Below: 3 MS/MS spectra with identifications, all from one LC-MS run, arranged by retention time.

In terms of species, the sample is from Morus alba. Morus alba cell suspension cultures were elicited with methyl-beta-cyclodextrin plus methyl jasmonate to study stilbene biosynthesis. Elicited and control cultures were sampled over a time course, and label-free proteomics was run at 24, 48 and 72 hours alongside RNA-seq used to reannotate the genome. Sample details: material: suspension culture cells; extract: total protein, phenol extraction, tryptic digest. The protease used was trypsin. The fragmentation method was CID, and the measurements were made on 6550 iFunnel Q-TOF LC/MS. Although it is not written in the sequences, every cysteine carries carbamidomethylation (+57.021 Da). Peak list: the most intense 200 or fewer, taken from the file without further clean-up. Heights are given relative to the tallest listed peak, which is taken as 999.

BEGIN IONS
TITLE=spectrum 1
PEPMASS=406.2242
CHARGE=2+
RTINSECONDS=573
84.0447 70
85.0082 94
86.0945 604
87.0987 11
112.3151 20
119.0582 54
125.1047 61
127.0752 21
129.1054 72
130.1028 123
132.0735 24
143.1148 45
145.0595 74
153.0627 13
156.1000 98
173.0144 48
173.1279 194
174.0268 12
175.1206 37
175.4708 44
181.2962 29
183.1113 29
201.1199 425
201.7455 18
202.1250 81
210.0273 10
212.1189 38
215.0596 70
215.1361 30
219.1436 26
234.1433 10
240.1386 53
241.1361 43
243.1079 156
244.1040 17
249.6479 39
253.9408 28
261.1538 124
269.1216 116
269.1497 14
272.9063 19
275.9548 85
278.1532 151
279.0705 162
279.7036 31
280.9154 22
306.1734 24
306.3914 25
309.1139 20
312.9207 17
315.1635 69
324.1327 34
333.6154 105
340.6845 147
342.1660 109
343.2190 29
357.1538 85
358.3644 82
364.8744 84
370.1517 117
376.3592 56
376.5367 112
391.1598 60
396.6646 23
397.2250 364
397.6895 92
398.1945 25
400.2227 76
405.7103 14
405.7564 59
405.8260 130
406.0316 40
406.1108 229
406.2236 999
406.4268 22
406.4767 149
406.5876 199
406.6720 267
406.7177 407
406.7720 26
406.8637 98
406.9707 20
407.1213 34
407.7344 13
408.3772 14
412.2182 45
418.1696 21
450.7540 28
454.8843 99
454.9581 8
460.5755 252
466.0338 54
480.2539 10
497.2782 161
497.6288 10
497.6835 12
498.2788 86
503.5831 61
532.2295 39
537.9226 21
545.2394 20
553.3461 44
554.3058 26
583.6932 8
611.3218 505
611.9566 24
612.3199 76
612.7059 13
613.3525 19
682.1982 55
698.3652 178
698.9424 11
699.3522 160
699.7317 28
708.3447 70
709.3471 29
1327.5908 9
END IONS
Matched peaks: 86.0945 -> imm. L/I; 87.0987 -> imm. L/I isotope; 173.1279 -> a2+; 175.1206 -> y1+; 183.1113 -> b2-H2O+; 201.1199 -> b2+; 202.1250 -> b2+ isotope; 240.1386 -> b3-H2O+; 269.1216 -> int GGPG; 315.1635 -> b4+; 397.2250 -> precursor-H2O++; 400.2227 -> y4+; 406.2236 -> precursor++; 412.2182 -> b5+; 480.2539 -> y5-NH3+; 497.2782 -> y5+; 498.2788 -> y5+ isotope; 554.3058 -> y6+; 611.3218 -> y7+; 612.3199 -> y7+ isotope; 698.3652 -> y8+
Ranked matches:
1. LSGGPGPAR (secure)
Monoisotopic mass: 810.4348 Da; Intensity explained: 41%; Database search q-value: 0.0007; Residues whose order the peaks leave open: G6-A8

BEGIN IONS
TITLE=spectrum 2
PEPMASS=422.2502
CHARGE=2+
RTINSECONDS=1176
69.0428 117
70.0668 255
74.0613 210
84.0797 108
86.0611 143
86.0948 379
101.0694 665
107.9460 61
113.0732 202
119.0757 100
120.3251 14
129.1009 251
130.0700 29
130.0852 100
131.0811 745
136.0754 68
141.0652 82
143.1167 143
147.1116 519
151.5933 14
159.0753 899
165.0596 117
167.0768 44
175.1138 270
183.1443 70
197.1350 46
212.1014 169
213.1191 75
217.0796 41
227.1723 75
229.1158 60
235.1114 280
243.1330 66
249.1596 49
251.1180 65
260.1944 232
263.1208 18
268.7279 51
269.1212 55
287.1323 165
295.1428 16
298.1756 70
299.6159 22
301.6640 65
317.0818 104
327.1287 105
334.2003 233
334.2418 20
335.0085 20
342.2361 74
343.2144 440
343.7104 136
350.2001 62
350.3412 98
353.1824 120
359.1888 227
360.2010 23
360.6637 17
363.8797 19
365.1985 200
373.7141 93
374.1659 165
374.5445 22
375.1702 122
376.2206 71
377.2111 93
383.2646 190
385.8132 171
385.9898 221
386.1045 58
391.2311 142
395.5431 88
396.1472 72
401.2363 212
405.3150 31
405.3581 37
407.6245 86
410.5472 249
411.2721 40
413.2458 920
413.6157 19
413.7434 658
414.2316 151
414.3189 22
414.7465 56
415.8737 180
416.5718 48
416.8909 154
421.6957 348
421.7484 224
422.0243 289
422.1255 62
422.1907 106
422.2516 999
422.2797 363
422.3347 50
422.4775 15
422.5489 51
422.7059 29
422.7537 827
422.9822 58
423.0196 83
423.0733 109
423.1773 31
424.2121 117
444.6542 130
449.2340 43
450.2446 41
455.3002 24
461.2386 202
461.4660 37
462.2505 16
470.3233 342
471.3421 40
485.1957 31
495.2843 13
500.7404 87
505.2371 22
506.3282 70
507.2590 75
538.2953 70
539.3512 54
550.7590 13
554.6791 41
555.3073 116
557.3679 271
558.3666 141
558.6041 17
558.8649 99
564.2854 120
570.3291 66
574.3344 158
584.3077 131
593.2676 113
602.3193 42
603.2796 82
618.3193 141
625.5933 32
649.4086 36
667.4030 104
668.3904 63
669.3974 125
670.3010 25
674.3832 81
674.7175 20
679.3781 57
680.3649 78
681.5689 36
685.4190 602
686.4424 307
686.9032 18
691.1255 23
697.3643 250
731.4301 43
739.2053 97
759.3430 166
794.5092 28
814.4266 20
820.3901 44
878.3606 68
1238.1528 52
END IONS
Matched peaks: 70.0668 -> imm. P; 84.0797 -> imm. K-NH3; 86.0948 -> imm. L/I; 101.0694 -> imm. Q; 129.1009 -> y1-H2O+; 130.0852 -> y1-NH3+; 131.0811 -> a2+; 141.0652 -> b2-H2O+; 147.1116 -> y1+; 159.0753 -> b2+; 260.1944 -> y2+; 269.1212 -> b3-H2O+; 287.1323 -> b3+; 298.1756 -> int SPI; 343.2144 -> y6++; 374.1659 -> b4+; 413.2458 -> precursor-H2O++; 413.7434 -> precursor-H2O++ isotope; 470.3233 -> y4+; 539.3512 -> y5-H2O+; 557.3679 -> y5+; 558.3666 -> y5+ isotope; 584.3077 -> b6+; 667.4030 -> y6-H2O+; 668.3904 -> y6-NH3+; 679.3781 -> b7-H2O+; 680.3649 -> b7-NH3+; 685.4190 -> y6+
Ranked matches:
1. GTQSPIIK (probable)
Monoisotopic mass: 842.4862 Da; Intensity explained: 38%; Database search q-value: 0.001; Residues whose order the peaks leave open: G1-T2, P5-I6

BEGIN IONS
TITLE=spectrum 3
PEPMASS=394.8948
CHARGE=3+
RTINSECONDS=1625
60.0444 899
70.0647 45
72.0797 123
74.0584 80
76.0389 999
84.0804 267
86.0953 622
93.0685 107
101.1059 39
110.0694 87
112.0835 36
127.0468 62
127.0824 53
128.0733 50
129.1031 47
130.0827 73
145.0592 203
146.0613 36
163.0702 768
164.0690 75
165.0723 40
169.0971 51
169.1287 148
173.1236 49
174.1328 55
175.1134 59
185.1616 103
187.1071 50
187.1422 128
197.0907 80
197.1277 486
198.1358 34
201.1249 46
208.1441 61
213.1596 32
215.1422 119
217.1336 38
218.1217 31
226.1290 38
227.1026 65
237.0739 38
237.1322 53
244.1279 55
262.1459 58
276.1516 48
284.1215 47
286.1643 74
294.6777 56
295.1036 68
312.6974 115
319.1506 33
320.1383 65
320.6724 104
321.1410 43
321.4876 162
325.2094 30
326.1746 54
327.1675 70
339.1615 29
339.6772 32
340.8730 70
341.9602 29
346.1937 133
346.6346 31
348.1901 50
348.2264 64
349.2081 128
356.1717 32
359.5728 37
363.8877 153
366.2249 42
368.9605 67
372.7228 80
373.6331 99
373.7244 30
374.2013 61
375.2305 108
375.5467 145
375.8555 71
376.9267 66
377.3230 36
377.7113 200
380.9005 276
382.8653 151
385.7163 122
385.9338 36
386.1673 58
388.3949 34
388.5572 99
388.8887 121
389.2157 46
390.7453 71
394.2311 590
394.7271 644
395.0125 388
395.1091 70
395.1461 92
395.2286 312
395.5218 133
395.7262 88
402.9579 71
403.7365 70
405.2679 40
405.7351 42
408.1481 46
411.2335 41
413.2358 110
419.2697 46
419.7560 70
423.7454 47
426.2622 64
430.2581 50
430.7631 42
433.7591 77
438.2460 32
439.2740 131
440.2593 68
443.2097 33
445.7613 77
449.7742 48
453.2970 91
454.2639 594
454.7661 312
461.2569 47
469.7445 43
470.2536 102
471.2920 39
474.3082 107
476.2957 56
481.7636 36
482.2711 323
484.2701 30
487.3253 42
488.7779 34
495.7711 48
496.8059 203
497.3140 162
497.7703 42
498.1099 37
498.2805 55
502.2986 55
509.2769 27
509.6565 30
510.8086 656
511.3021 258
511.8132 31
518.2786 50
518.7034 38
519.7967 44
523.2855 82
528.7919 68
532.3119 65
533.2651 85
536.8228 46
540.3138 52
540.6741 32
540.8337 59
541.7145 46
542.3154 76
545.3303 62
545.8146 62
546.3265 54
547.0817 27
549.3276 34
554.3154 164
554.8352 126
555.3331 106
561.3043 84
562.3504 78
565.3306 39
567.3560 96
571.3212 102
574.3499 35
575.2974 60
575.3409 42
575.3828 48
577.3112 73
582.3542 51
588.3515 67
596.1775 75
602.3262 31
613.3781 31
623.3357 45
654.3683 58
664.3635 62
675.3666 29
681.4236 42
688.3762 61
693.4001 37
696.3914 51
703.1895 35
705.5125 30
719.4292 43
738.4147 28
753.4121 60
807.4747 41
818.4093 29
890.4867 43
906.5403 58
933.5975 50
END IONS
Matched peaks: 60.0444 -> imm. S; 70.0647 -> imm. P; 72.0797 -> imm. V; 76.0389 -> y1+; 84.0804 -> imm. K-NH3; 86.0953 -> imm. L/I; 101.1059 -> a1+; 145.0592 -> y2-H2O+; 146.0613 -> y2-H2O+ isotope; 163.0702 -> y2+; 169.0971 -> b3-H2O++; 208.1441 -> b2-H2O+; 276.1516 -> y3+; 388.8887 -> precursor-H2O+++; 389.2157 -> precursor-NH3+++; 405.7351 -> y8-H2O++; 454.2639 -> b4+; 470.2536 -> y9-H2O++; 502.2986 -> b9-NH3++; 510.8086 -> b9++; 545.8146 -> b10-NH3++; 554.3154 -> b10++; 565.3306 -> b5-NH3+; 582.3542 -> b5+; 890.4867 -> b8-NH3+
Ranked matches:
1. KPEVKPVEISG (probable)
Monoisotopic mass: 1181.6656 Da; Intensity explained: 30%; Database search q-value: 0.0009; Residues whose order the peaks leave open: K1-V4, P6-E8